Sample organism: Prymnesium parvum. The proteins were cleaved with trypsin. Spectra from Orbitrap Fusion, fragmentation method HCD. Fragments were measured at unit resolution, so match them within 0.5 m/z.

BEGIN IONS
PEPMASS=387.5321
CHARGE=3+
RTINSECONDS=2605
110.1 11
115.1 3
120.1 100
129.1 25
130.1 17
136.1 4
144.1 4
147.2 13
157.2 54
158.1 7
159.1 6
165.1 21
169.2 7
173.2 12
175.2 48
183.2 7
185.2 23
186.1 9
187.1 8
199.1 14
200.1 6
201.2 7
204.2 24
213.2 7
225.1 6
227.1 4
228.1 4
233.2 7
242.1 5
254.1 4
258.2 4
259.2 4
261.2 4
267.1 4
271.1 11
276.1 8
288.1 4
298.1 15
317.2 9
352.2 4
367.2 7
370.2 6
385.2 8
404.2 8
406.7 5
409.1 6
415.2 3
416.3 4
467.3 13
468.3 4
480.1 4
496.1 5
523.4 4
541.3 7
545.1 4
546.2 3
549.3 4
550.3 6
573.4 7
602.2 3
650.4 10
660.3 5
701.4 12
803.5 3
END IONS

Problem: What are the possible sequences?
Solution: ALFQC(cam)HSIGK (0.99)

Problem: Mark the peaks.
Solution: 110.1 is immonium H, 120.1 is immonium F, 129.1 is y1-H2O, 147.2 is y1, 157.2 is a2, 175.2 is y5-H2O+++, 185.2 is b2, 204.2 is y2, 271.1 is y5++, 317.2 is y3, 404.2 is y4, 541.3 is y5, 701.4 is y6

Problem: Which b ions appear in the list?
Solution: b2.

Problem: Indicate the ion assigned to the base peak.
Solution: The ion immonium F accounts for m/z 120.1: the immonium ion of phenylalanine.